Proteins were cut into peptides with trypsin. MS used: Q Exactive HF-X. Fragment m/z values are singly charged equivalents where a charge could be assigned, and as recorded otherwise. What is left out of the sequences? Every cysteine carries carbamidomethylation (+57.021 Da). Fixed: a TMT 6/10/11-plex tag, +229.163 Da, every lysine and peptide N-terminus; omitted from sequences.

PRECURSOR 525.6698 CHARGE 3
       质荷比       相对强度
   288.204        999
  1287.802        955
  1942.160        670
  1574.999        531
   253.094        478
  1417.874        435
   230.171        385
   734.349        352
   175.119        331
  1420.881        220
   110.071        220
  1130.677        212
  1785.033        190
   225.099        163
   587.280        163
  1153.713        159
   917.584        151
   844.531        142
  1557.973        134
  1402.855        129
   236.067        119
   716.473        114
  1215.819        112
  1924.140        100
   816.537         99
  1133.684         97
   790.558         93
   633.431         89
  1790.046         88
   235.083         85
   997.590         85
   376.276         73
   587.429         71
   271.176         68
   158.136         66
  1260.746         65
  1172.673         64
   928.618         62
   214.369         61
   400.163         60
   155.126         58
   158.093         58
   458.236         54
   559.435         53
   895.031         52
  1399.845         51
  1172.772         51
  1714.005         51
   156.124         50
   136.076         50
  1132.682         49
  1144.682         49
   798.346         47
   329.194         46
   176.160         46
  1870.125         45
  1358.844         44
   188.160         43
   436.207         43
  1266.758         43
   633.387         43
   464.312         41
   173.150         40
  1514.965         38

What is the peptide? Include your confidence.
KKNNDLR (0.90)

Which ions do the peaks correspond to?
158.093 is y1-NH3, 175.119 is y1, 230.171 is whole tag, 271.176 is y2-NH3, 288.204 is y2, 559.435 is a1, 587.429 is b1, 1172.772 is b4, 1287.802 is b5, 1574.999 is precursor